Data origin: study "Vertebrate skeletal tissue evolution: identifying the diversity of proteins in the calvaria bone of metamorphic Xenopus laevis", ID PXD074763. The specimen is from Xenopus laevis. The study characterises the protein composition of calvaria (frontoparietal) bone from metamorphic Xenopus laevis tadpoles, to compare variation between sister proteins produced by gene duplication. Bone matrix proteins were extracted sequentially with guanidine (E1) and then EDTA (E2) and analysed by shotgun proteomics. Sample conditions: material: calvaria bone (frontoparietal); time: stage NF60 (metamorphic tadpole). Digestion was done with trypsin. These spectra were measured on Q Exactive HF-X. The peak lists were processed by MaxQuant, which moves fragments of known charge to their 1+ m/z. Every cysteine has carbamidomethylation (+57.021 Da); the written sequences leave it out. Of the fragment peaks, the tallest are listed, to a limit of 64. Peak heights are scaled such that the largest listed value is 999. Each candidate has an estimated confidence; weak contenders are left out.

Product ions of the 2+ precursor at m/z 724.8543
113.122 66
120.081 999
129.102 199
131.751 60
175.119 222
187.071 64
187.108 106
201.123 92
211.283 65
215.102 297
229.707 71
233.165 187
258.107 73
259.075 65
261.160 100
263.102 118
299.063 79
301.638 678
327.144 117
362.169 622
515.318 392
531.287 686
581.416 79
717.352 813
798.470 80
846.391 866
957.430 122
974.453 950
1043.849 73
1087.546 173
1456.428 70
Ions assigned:
* 175.119 = y_1
* 531.287 = y_5
* 717.352 = y_7
* 846.391 = y_8
* 974.453 = y_9
* 1087.546 = y_10
* 215.102 = b_2
* 362.169 = b_3
* 957.430 = y_9-NH3
* 187.108 = a_2
* 187.071 = internal EG
* 233.165 = internal FL-CO
* 258.107 = internal QE
* 261.160 = internal FL
* 263.102 = internal DF
* 120.081 = immonium F
First choice: VDFLQEGEPTSAR
Confidence in the match: almost certain, 99%
Chemical formula: C62H97N17O23
Explained intensity: 75%
Order not fixed by the main ion series: V1-D2, G7-E8, P9-A12